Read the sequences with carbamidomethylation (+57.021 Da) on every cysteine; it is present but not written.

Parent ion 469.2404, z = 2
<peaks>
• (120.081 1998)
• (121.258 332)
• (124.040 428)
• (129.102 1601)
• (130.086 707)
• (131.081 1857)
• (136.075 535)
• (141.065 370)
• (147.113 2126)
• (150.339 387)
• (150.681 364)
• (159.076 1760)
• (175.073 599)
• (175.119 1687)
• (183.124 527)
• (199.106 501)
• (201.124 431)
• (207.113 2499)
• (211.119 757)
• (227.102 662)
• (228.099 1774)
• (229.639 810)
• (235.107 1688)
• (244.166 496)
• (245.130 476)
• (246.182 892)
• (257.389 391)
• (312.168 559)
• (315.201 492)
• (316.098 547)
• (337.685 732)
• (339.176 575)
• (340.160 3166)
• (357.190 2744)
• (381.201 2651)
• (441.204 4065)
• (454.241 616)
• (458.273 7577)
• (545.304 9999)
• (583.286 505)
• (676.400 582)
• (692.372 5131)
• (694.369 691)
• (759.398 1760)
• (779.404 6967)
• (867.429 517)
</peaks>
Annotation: 175.119 -> y1 +R, 458.273 -> y4 +PVS, 229.639 -> y4²⁺, 545.304 -> y5 +S, 692.372 -> y6 +F, 779.404 -> y7 +S, 159.076 -> b2 +AS, 337.685 -> y6-H2O²⁺, 381.201 -> y7-H2O²⁺, 141.065 -> b2-H2O, 228.099 -> b3-H2O, 131.081 -> a2, 175.073 -> internal SS, 207.113 -> internal SF-CO, 235.107 -> internal SF, 120.081 -> immonium F
Top candidate: ASSFSPVSR 99%
PTMs: none
Molecular formula: C40H64N12O14
Error: -0.3 ppm
Matched intensity: 63%
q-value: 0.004

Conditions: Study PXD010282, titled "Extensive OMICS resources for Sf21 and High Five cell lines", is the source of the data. The study's record names Spodoptera frugiperda and Trichoplusia ni. Sample details: strain: High Five; material: cells; extract: tryptic peptides, high pH reversed-phase prefractionated; method: MaxQuant Andromeda peak list, HCD FTMS. The proteins were cleaved with trypsin. Fragments with a clear isotope pattern were recalculated as singly charged ions.